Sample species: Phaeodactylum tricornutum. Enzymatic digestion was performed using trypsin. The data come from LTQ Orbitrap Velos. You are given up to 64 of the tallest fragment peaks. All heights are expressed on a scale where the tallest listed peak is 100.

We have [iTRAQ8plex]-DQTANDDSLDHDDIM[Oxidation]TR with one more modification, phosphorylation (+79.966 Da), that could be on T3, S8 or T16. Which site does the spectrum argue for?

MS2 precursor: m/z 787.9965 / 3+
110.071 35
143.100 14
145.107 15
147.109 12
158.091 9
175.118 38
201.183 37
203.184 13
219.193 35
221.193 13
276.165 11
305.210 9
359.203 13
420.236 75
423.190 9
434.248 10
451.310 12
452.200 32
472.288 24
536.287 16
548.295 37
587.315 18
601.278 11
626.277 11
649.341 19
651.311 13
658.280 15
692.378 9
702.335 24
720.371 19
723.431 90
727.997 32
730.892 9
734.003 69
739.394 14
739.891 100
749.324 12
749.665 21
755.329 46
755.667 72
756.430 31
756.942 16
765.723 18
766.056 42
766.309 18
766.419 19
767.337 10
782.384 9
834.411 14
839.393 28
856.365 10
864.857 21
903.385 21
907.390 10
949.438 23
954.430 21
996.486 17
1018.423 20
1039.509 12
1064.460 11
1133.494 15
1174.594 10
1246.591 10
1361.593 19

On the basis of b3 at 649.341, b4 at 720.371 and b6 at 949.438, the site that fits is S8, not T3. There is a fit between y7(2+) at 452.200, y7 at 903.385 and y8 at 1018.423 and S8, and none between y7(2+) at 452.200, y7 at 903.385 and y8 at 1018.423 and T16. [iTRAQ8plex]-DQTANDDS[Phospho]LDHDDIM[Oxidation]TR, modified at S8.

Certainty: firm, 99%
Annotated peaks: y1 = 175.118 | y2 = 276.165 | y4 = 536.287 | y5 = 651.311 | y7 = 903.385 | y7(2+) = 452.200 | y8 = 1018.423 | b1 = 420.236 | b2 = 548.295 | b3 = 649.341 | b4 = 720.371 | b5 = 834.411 | b6 = 949.438 | b7 = 1064.460 | y1-NH3 = 158.091 | y3-CH4SO = 359.203 | y4-CH4SO = 472.288 | y5-CH4SO = 587.315 | y6-CH4SO = 702.335 | y6-NH3 = 749.324 | y7-CH4SO = 839.393 | y11-H3PO4(2+) = 658.280 | b8-H3PO4 = 1133.494 | b9-H3PO4 = 1246.591 | b10-H3PO4 = 1361.593 | b13-H3PO4(2+) = 864.857 | a4 = 692.378 | p-H3PO4(3+) = 755.329 | H immonium = 110.071 | tag ion = 305.210 | p-H3PO4(3+)+i = 755.667